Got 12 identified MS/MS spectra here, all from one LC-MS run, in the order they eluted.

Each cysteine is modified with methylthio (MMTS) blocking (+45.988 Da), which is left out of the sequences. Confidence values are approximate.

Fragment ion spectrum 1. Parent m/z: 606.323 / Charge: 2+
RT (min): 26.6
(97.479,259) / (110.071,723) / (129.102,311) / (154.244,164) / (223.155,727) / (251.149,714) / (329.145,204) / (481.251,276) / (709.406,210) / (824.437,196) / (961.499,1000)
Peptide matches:
#1 HLHDQGIVHR, 0.90
PTMs: none
Peak annotations:
m/z 110.071: immonium H
m/z 223.155: a2
m/z 251.149: b2
m/z 481.251: y8++
m/z 709.406: y6
m/z 824.437: y7
m/z 961.499: y8

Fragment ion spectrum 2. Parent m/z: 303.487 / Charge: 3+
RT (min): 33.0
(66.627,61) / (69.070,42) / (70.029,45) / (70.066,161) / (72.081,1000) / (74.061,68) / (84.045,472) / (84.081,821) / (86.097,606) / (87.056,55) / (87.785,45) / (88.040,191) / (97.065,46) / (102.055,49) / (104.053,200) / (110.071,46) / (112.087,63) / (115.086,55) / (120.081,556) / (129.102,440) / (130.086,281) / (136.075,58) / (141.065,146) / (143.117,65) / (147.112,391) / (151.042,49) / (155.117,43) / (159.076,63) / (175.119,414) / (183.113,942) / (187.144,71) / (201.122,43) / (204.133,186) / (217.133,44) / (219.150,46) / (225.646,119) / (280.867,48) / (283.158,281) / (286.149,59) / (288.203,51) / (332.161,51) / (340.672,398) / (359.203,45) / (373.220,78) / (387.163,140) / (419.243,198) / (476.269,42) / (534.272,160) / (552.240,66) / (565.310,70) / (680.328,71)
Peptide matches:
#1 EVDDRFK, 0.90
PTMs: none
Peak annotations:
m/z 72.081: immonium V
m/z 74.061: y1++
m/z 84.045: immonium E-H2O
m/z 84.081: immonium K-NH3
m/z 88.040: immonium D
m/z 102.055: a1
m/z 112.087: immonium R-NH3
m/z 120.081: immonium F
m/z 129.102: y1-H2O
m/z 130.086: y1-NH3
m/z 147.112: y1
m/z 201.122: a2
m/z 217.133: y3-NH3++
m/z 225.646: y3++
m/z 283.158: y4++
m/z 332.161: y5-NH3++
m/z 340.672: y5++
m/z 387.163: internal DDR
m/z 565.310: y4
m/z 680.328: y5

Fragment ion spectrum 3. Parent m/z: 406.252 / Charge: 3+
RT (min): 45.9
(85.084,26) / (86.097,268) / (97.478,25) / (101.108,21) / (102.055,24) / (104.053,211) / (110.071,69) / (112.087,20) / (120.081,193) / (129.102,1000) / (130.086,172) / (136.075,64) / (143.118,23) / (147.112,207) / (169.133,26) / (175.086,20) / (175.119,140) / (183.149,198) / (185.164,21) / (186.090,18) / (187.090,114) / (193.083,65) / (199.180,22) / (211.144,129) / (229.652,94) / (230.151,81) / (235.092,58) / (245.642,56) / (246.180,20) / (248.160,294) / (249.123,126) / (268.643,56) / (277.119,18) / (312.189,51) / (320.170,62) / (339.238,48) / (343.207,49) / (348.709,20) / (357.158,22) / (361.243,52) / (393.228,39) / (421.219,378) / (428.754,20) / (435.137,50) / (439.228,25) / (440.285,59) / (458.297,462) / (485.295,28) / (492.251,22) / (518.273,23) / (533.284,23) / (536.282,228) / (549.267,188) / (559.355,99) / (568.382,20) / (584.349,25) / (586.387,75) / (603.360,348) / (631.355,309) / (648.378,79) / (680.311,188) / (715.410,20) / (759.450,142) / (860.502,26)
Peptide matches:
#1 RYTPLKPITK, 0.99
PTMs: none
Peak annotations:
m/z 86.097: immonium L/I
m/z 101.108: immonium K
m/z 112.087: immonium R-NH3
m/z 129.102: y1-H2O
m/z 130.086: y1-NH3
m/z 136.075: immonium Y
m/z 147.112: y1
m/z 183.149: internal PL-CO
m/z 211.144: internal PL
m/z 229.652: y4++
m/z 230.151: y2-H2O
m/z 248.160: y2
m/z 312.189: internal TPL
m/z 320.170: b2
m/z 339.238: internal PLK
m/z 361.243: y3
m/z 393.228: a3
m/z 421.219: b3
m/z 428.754: b7++
m/z 440.285: y4-H2O
m/z 458.297: y4
m/z 485.295: b8++
m/z 518.273: b4
m/z 568.382: y5-H2O
m/z 586.387: y5
m/z 603.360: a5
m/z 631.355: b5
m/z 759.450: b6

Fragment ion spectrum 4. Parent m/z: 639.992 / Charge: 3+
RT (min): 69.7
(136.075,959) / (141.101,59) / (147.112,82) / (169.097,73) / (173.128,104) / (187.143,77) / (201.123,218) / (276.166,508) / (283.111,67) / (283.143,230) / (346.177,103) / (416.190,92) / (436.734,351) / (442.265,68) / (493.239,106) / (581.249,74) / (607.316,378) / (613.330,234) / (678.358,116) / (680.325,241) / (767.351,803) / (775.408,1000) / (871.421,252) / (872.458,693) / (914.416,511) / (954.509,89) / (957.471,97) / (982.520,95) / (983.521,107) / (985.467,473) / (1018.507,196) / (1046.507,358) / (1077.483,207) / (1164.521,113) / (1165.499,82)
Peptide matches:
#1 M[Oxidation]YNRPPVTAPPAPAYTR, 0.90
PTMs: oxidation on M1
Peak annotations:
m/z 136.075: immonium Y
m/z 141.101: internal AP-CO
m/z 169.097: internal AP
m/z 173.128: internal VT-CO
m/z 201.123: internal VT
m/z 276.166: y2
m/z 283.111: a2
m/z 436.734: y8++
m/z 493.239: y4-NH3
m/z 581.249: b4
m/z 607.316: y5
m/z 678.358: y6
m/z 775.408: y7
m/z 872.458: y8
m/z 1018.507: a9
m/z 1046.507: b9

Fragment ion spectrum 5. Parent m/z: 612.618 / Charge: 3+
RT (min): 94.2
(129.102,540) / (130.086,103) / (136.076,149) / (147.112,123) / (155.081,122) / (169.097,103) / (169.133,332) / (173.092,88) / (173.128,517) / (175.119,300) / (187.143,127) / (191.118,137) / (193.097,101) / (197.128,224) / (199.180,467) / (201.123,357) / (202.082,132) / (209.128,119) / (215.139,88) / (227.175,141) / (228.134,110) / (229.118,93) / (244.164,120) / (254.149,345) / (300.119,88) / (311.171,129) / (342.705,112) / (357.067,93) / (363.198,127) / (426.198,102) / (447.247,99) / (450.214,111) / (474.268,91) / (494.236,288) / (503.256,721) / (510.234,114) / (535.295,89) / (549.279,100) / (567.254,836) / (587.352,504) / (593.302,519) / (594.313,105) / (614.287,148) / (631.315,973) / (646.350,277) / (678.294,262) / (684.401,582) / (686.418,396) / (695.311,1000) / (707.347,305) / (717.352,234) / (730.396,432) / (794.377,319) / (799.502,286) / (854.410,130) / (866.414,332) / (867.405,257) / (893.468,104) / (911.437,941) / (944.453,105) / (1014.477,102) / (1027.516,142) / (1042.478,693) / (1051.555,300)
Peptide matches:
#1 DLQHVNFGMVQGM[Oxidation]STR, 0.90
PTMs: oxidation on M13
Peak annotations:
m/z 175.119: y1
m/z 201.123: a2
m/z 229.118: b2
m/z 363.198: y3
m/z 494.236: b4
m/z 503.256: y5-CH4SO
m/z 510.234: y4
m/z 567.254: y5
m/z 593.302: b5
m/z 631.315: y6-CH4SO
m/z 678.294: y6-NH3
m/z 695.311: y6
m/z 707.347: b6
m/z 794.377: y7
m/z 854.410: b7
m/z 911.437: b8
m/z 1014.477: a9
m/z 1042.478: b9

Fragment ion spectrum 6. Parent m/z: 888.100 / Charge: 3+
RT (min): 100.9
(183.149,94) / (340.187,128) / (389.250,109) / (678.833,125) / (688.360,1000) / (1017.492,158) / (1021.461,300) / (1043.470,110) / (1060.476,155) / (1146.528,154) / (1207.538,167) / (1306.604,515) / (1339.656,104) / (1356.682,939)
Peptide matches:
#1 KTPGDEETTTFVPLENSQPSDTIR, 0.90
PTMs: none
Peak annotations:
m/z 340.187: internal PLE
m/z 389.250: y3
m/z 678.833: y12++
m/z 688.360: y6
m/z 1017.492: y9
m/z 1043.470: b10-NH3
m/z 1060.476: b10
m/z 1146.528: y10
m/z 1207.538: b11
m/z 1306.604: b12
m/z 1339.656: y12-NH3
m/z 1356.682: y12

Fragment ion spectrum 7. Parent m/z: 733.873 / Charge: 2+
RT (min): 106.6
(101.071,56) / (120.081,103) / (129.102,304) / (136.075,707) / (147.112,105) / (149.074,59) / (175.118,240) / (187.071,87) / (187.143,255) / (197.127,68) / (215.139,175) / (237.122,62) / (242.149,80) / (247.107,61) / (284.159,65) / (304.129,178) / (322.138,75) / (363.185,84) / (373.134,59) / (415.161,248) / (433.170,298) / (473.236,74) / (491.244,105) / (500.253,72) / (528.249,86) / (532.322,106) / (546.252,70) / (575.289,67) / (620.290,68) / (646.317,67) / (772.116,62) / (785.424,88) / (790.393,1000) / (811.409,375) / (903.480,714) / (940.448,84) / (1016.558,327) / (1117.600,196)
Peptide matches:
#1 EGYTLIGLEQTDK, 0.99
PTMs: none
Peak annotations:
m/z 101.071: immonium Q
m/z 129.102: y1-H2O
m/z 136.075: immonium Y
m/z 147.112: y1
m/z 187.071: b2
m/z 187.143: internal TL-CO
m/z 197.127: internal TL-H2O
m/z 215.139: internal TL
m/z 322.138: a3
m/z 363.185: y3
m/z 433.170: b4-H2O
m/z 473.236: y4-H2O
m/z 491.244: y4
m/z 546.252: b5-H2O
m/z 620.290: y5
m/z 790.393: y7
m/z 903.480: y8
m/z 1016.558: y9
m/z 1117.600: y10

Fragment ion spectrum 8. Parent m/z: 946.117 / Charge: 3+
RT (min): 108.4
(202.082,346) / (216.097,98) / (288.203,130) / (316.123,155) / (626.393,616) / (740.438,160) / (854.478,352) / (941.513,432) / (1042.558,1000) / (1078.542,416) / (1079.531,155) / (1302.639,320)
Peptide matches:
#1 SNNYYYNKDNFGNSLTSNNPQLLR, 0.90
PTMs: none
Peak annotations:
m/z 202.082: b2
m/z 288.203: y2
m/z 316.123: b3
m/z 626.393: y5
m/z 740.438: y6
m/z 854.478: y7
m/z 941.513: y8
m/z 1042.558: y9

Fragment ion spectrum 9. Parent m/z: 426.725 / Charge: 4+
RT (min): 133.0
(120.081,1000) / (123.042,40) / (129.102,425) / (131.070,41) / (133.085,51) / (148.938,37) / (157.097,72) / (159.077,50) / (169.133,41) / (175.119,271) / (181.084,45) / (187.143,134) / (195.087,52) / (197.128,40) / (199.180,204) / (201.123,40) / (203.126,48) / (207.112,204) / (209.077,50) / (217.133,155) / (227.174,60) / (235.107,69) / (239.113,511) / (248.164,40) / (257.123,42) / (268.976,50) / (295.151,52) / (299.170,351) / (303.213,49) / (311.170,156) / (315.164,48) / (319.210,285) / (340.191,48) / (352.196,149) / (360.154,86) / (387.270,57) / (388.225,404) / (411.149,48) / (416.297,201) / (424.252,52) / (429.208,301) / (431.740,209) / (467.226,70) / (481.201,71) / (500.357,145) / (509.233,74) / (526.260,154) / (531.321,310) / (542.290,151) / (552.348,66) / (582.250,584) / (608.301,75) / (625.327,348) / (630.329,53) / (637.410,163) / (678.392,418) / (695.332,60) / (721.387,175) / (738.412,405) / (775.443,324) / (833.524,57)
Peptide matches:
#1 THLDDIFSPFDLKR, 0.99
PTMs: none
Peak annotations:
m/z 120.081: immonium F
m/z 175.119: y1
m/z 207.112: internal FS-CO
m/z 235.107: internal FS
m/z 239.113: b2
m/z 303.213: y2
m/z 352.196: b3
m/z 360.154: internal PFD
m/z 388.225: y6++
m/z 416.297: y3
m/z 431.740: y7++
m/z 467.226: b4
m/z 481.201: internal HLDD
m/z 531.321: y4
m/z 582.250: b5
m/z 678.392: y5
m/z 695.332: b6
m/z 775.443: y6

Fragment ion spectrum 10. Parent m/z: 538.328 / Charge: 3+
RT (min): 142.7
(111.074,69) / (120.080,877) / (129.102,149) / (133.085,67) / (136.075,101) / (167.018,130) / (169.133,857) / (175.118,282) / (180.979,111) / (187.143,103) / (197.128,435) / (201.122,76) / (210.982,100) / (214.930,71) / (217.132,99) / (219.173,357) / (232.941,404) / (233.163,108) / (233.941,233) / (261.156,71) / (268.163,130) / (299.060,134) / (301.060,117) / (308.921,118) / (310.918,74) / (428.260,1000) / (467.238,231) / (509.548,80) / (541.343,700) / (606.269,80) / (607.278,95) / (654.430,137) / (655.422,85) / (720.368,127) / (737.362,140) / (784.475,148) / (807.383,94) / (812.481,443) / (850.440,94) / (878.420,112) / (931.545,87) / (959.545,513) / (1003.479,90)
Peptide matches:
#1 FINRAPIFLLGPVR, 0.90
PTMs: none
Peak annotations:
m/z 120.080: immonium F
m/z 169.133: internal PV-CO
m/z 175.118: y1
m/z 197.128: internal PV
m/z 233.163: a2
m/z 261.156: b2
m/z 268.163: internal LGP
m/z 428.260: y4
m/z 541.343: y5
m/z 654.430: y6
m/z 784.475: y7-NH3
m/z 812.481: b7
m/z 931.545: a8
m/z 959.545: b8

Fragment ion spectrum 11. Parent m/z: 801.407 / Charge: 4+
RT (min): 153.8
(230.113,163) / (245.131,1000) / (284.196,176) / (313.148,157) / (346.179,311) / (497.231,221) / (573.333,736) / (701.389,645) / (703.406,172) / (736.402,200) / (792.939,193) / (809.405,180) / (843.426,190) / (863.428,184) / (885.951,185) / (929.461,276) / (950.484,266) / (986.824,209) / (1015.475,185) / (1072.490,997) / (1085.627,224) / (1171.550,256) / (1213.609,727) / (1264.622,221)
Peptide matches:
#1 MITAGTTTPGKEDEGELRDDIASLQGLLDR, 0.90
PTMs: none
Peak annotations:
m/z 230.113: internal TAG
m/z 245.131: b2
m/z 284.196: internal GLL
m/z 346.179: b3
m/z 573.333: y5
m/z 701.389: y6
m/z 736.402: y13++
m/z 792.939: y14++
m/z 809.405: y22+++
m/z 929.461: y26+++
m/z 950.484: y17++
m/z 986.824: y28+++
m/z 1085.627: y10
m/z 1213.609: y22++

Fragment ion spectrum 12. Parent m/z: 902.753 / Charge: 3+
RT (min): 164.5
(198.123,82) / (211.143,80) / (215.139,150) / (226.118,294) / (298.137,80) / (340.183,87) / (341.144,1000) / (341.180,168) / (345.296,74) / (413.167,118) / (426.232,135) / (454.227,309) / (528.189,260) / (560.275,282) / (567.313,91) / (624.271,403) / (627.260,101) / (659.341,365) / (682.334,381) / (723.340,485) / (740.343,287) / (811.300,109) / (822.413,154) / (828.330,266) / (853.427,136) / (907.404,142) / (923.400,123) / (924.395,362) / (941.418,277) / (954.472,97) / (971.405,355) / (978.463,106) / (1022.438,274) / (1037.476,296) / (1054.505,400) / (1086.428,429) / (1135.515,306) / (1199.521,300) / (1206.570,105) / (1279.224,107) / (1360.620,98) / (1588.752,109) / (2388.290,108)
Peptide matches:
#1 NSPAEDDVIIPQDILDCVVTNSM[Oxidation]R, 0.90
PTMs: oxidation on M23
Peak annotations:
m/z 198.123: internal PQ-CO
m/z 211.143: internal IP
m/z 226.118: internal PQ
m/z 298.137: internal PAE
m/z 341.144: internal PQD
m/z 413.167: internal PAED
m/z 454.227: internal IPQD
m/z 528.189: internal PAEDD
m/z 560.275: y5-CH4SO
m/z 567.313: internal PQDIL
m/z 624.271: y5
m/z 627.260: internal PAEDDV
m/z 659.341: y6-CH4SO
m/z 682.334: internal PQDILD
m/z 723.340: y6
m/z 811.300: b8-NH3
m/z 822.413: y7
m/z 828.330: b8
m/z 907.404: y8-CH4SO
m/z 923.400: b9-H2O
m/z 924.395: b9-NH3
m/z 941.418: b9
m/z 971.405: y8
m/z 1022.438: y9-CH4SO
m/z 1037.476: b10-NH3
m/z 1054.505: b10
m/z 1086.428: y9
m/z 1135.515: y10-CH4SO
m/z 1199.521: y10

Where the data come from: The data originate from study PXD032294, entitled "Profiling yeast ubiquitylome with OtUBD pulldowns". The sample derives from Saccharomyces cerevisiae. The sample: material: whole cell lysate, affinity pulldown eluate; medium: YPD; time: mid-exponential phase. Protease: trypsin. The mass spectrometer was Q Exactive.